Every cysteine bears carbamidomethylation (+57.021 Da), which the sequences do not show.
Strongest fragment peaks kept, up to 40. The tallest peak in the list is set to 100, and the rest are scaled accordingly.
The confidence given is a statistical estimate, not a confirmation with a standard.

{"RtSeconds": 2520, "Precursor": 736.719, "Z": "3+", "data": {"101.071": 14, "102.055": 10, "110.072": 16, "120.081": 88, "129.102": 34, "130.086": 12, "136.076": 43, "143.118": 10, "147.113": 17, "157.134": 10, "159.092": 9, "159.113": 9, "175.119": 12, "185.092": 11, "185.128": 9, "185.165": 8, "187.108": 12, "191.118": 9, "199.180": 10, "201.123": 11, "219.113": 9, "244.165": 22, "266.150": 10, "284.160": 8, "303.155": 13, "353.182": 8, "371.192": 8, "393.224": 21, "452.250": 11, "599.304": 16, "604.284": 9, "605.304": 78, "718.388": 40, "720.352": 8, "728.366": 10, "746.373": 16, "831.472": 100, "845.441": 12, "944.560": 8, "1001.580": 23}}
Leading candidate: PSVSVEFVTNM(ox)GIIIPDFAR [0.99]
Calculated mass: 2207.1296 Da
Share of listed intensity explained: 71%
Source protein: Apolipoprotein B-100 (APOB, P04114)
Protein's organism: Homo sapiens
Measured neutral mass: 2207.135 Da
Order not shown by the fragments: P1-S2, V5-E6, T9-M11, P16-D17, F18-A19
Ions assigned:
mz,ion
175.119,y1
393.224,y3
605.304,y5
303.155,y5^2
718.388,y6
831.472,y7
944.560,y8
1001.580,y9
185.092,b2
284.160,b3
371.192,b4
599.304,b6
746.373,b7
845.441,b8
266.150,b3-H2O
353.182,b4-H2O
452.250,b5-H2O
728.366,b7-H2O
159.113,internal SV-CO
187.108,internal SV
191.118,internal FA-CO
201.123,internal VT
219.113,internal FA
102.055,immonium E
120.081,immonium F

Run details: Organism: Homo sapiens. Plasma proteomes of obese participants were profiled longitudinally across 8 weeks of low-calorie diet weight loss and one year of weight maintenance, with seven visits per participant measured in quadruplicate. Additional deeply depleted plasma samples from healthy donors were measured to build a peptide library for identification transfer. The sample: material: blood plasma; clinical group: obesity; extract: undepleted plasma digest. Cleavage enzyme: trypsin. Fragmented by HCD.